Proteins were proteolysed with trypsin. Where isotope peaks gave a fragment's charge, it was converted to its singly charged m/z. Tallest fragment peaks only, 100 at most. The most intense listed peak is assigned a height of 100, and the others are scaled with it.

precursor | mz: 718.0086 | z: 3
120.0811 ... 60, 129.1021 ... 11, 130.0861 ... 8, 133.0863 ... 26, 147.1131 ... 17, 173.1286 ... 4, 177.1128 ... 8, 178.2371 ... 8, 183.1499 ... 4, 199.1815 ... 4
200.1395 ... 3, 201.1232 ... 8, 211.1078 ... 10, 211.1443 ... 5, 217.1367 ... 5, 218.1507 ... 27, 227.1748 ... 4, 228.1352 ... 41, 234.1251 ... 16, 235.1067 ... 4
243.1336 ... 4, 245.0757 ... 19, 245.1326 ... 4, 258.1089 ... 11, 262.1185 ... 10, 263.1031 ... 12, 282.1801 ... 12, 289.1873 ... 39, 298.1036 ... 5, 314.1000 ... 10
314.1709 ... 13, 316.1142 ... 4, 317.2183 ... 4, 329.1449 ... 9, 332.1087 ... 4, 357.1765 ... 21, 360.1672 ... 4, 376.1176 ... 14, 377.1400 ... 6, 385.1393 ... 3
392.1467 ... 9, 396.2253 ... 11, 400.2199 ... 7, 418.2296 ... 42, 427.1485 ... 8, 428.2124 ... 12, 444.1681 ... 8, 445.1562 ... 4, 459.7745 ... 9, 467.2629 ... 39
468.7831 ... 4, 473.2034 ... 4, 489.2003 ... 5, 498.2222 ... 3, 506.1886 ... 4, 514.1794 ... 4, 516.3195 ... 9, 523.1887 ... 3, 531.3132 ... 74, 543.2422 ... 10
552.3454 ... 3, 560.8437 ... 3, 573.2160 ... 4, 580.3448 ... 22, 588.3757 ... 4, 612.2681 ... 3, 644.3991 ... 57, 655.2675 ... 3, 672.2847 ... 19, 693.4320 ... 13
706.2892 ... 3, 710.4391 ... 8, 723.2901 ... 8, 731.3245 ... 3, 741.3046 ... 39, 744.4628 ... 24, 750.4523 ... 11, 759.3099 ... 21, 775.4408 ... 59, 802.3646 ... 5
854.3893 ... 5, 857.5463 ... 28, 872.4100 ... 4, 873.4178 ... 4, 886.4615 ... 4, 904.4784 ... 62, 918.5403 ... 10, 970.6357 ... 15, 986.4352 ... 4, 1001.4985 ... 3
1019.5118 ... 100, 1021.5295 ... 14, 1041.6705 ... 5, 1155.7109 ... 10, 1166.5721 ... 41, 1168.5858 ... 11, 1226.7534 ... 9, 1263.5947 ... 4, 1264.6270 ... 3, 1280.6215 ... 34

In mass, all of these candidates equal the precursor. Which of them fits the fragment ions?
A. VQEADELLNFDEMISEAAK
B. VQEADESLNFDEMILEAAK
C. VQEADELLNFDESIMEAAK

B, VQEADESLNFDEMILEAAK. The matched b and y ions number 9 for A, 19 for B and 9 for C.

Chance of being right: 99%
Ion assignments:
y1 +K	147.1131
y2 +A	218.1507
y3 +A	289.1873
y4 +E	418.2296
y5 +L	531.3132
y6 +I	644.3991
y7 +M	775.4408
y8 +E	904.4784
y9 +D	1019.5118
y10 +F	1166.5721
y11 +N	1280.6215
b2 +VQ	228.1352
b3 +E	357.1765
b4 +A	428.2124
b5 +D	543.2422
b6 +E	672.2847
b7 +S	759.3099
b8 +L	872.4100
b9 +N	986.4352
y1-H2O	129.1021
y1-NH3	130.0861
y2-NH3	201.1232
y4-H2O	400.2199
y8-H2O	886.4615
y9-H2O	1001.4985
y11-NH3	1263.5947
b2-NH3	211.1078
b6-NH3	655.2675
b7-H2O	741.3046
b8-H2O	854.3893
a2	200.1395
a7	731.3245
IL-CO internal	199.1815
MI-CO internal	217.1367
IL internal	227.1748
NF-CO internal	234.1251
FD-CO internal	235.1067
LE internal	243.1336
DE internal	245.0757
MI internal	245.1326
QE internal	258.1089
NF internal	262.1185
FD internal	263.1031
EAD-H2O internal	298.1036
DES-H2O internal	314.1000
LEA internal	314.1709
EAD internal	316.1142
QEA internal	329.1449
DES internal	332.1087
DEM internal	376.1176
FDE internal	392.1467
EADE internal	445.1562
DEMI internal	489.2003
NFDE internal	506.1886
FDEM internal	523.1887
imm. F	120.0811
b8 isotope	873.4178